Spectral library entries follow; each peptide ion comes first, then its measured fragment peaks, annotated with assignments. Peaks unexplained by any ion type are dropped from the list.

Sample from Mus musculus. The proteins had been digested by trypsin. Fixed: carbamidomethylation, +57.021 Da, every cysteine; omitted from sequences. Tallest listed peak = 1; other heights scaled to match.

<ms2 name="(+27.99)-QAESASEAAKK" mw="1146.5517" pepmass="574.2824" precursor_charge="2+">
<MZ>101.07 102.06 129.07 129.10 130.09 147.11 157.06 173.09 183.08 200.10 200.14 201.09 210.09 211.07 228.10 270.11 275.21 288.12 339.13 346.24 357.14 396.22 417.28 426.16 451.73 460.74 496.25 497.20 546.33 565.28 565.77 633.35 704.39 791.42 902.46 920.47 991.51</MZ>
<rel>0.09 0.14 0.18 0.77 0.26 0.40 0.84 0.08 0.13 0.13 0.10 0.15 0.15 0.10 0.80 0.07 0.20 0.11 0.12 0.13 0.24 0.17 0.17 0.15 0.13 0.12 0.07 0.14 0.12 0.58 0.13 0.41 0.45 1.00 0.10 0.44 0.08</rel>
<label>"imm. Q" "imm. E" "a1" "y1-18" "y1-17" "y1" "b1" "internal AE-28" "internal AE-18" "a2" "internal AK" "internal AE" "b2-18" "b2-17" "b2" "internal AES-18" "y2" "internal AES" "b3-18" "y3" "b3" "y8(2+)" "y4" "b4-18" "y9-18(2+)" "y9(2+)" "y10(2+)" "b5-18" "y5" "precursor-18(2+)" "precursor-17(2+)" "y6" "y7" "y8" "y9-18" "y9" "y10"</label>
</ms2>
Probability correct: 0.90

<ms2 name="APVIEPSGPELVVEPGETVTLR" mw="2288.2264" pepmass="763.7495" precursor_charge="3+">
<MZ>155.08 169.10 171.15 175.12 199.14 201.12 229.12 268.16 284.12 381.25 389.25 436.74 468.21 510.29 581.29 589.37 718.41 751.40 775.43 872.48 977.49 983.51 1001.52 1090.58 1100.59 1189.65 1199.66</MZ>
<rel>0.04 0.04 0.04 0.11 0.04 0.05 0.06 0.04 0.07 0.05 0.06 0.31 0.09 0.15 0.09 0.13 0.06 0.09 0.15 1.00 0.33 0.06 0.27 0.29 0.23 0.11 0.04</rel>
<label>"internal GP" "b2" "internal VV-28" "y1" "internal VV" "internal TV" "internal VE" "b3" "internal GPE" "b4" "y3" "y8(2+)" "internal PSGPE" "b5" "internal PSGPEL" "y5" "y6" "b8" "y7" "y8" "b10" "y9-18" "y9" "b11" "y10" "b12" "y11"</label>
</ms2>
Probability correct: 0.99